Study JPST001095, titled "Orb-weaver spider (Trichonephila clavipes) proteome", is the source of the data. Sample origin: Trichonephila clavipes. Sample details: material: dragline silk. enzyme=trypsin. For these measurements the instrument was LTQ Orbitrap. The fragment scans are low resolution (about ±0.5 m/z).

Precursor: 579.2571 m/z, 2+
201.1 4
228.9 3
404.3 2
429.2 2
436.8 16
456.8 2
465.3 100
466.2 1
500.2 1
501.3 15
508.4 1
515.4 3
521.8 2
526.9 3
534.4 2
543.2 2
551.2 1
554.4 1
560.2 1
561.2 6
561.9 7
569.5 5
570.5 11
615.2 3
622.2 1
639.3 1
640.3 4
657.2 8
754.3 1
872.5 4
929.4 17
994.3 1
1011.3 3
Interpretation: DIGPC(cam)NPPC(cam)K [99%]
Modified residues: carbamidomethylation on C5 and carbamidomethylation on C9; Calculated monoisotopic mass: 1156.5005 Da; Precursor mass error: -0.7 ppm; Species: Trichonephila clavipes; Neutral mass: 1156.500 Da; Residues whose order the peaks leave open: P4-C5, P8-C9
Fragment matches: 404.3 y_3 +PC(cam)K, 501.3 y_4 +P, 615.2 y_5 +N, 872.5 y_7 +PC(cam), 436.8 y_7^2, 929.4 y_8 +G, 465.3 y_8^2, 521.8 y_9^2 +I, 543.2 b_5, 657.2 b_6 +N, 754.3 b_7 +P, 1011.3 b_9 +PC(cam), 640.3 b_6-17, 201.1 a_2, 570.5 precursor-18^2